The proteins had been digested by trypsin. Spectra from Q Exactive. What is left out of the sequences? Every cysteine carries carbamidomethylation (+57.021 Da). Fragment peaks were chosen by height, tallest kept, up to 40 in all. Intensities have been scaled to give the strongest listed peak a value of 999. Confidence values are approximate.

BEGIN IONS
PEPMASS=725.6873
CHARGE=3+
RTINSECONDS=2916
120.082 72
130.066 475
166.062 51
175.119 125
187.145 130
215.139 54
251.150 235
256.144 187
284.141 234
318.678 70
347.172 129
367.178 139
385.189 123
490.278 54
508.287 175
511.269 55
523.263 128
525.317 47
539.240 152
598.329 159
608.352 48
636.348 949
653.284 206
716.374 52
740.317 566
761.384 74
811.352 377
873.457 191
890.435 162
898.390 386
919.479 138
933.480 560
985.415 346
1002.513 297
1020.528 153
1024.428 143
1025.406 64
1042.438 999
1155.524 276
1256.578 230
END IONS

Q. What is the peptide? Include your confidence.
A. IHGTVQPWTIGSSASNGCFR
Probability correct: 99%

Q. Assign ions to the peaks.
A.
- 175.119: y1 +R
- 539.240: y4 +GCF
- 653.284: y5 +N
- 740.317: y6 +S
- 811.352: y7 +A
- 898.390: y8 +S
- 985.415: y9 +S
- 1042.438: y10 +G
- 1155.524: y11 +I
- 1256.578: y12 +T
- 251.150: b2 +IH
- 508.287: b5 +GTV
- 636.348: b6 +Q
- 318.678: b6²⁺
- 919.479: b8 +PW
- 1020.528: b9 +T
- 1024.428: y10-H2O
- 1025.406: y10-NH3
- 490.278: b5-H2O
- 716.374: b7-NH3
- 1002.513: b9-H2O
- 608.352: a6
- 187.145: int(TI-CO)
- 215.139: int(TI)
- 256.144: int(PW-CO)
- 284.141: int(PW)
- 367.178: int(PWT-H2O)
- 385.189: int(PWT)
- 511.269: int(VQPW)
- 120.082: imm(F)